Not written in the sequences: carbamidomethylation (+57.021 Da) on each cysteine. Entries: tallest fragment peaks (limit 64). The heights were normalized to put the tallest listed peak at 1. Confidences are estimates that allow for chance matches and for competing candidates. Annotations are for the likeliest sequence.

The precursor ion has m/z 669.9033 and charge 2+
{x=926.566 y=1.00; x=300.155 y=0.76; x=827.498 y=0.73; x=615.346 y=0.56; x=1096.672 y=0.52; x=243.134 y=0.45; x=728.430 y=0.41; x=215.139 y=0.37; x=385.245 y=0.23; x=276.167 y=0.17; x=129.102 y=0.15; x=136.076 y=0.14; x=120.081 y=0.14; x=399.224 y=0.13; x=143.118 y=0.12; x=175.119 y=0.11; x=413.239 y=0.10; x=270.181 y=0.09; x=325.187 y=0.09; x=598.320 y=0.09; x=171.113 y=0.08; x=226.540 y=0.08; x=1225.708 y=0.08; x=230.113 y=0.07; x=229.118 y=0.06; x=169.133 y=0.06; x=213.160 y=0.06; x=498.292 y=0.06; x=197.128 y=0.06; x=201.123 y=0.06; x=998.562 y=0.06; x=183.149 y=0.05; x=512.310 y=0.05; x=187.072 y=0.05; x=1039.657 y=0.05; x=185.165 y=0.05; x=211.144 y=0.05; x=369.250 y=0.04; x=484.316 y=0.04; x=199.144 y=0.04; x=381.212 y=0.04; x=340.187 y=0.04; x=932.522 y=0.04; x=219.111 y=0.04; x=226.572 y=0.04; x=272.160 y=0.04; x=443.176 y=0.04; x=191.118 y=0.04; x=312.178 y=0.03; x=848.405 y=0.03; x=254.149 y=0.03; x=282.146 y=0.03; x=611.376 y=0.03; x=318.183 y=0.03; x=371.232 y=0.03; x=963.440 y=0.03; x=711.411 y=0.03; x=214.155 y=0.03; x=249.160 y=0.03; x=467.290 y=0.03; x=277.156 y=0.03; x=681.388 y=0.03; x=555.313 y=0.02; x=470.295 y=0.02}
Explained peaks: 143.118 int(GI-CO), 171.113 int(GI), 175.119 y1, 183.149 int(LP-CO), 185.165 int(IV-CO), 187.072 int(EG), 199.144 int(VV), 211.144 int(LP), 213.160 int(IV), 215.139 a2, 243.134 b2, 270.181 int(GIV), 272.160 a3, 276.167 y2, 282.146 b3-H2O, 300.155 b3, 340.187 int(PLE), 369.250 int(GIVV), 385.245 a4, 399.224 int(EGIV), 413.239 b4, 484.316 a5, 512.310 b5, 598.320 y5-NH3, 611.376 b6, 615.346 y5, 728.430 y6, 827.498 y7, 926.566 y8, 1039.657 y9, 1096.672 y10, 1225.708 y11
Potential peptides:
- IEGIVVLPLETR | almost certain
PTMs: none; Share of listed intensity explained: 80%; Species: Fervidobacterium pennivorans; Precursor neutral mass: 1337.792 Da

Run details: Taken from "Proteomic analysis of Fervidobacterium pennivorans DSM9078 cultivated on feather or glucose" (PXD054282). The biological source of the sample is Fervidobacterium pennivorans DSM 9078. Recorded for this sample: strain: DSM 9078; genome: CP003260. Cleaved with trypsin. Data acquired on Orbitrap Exploris 480.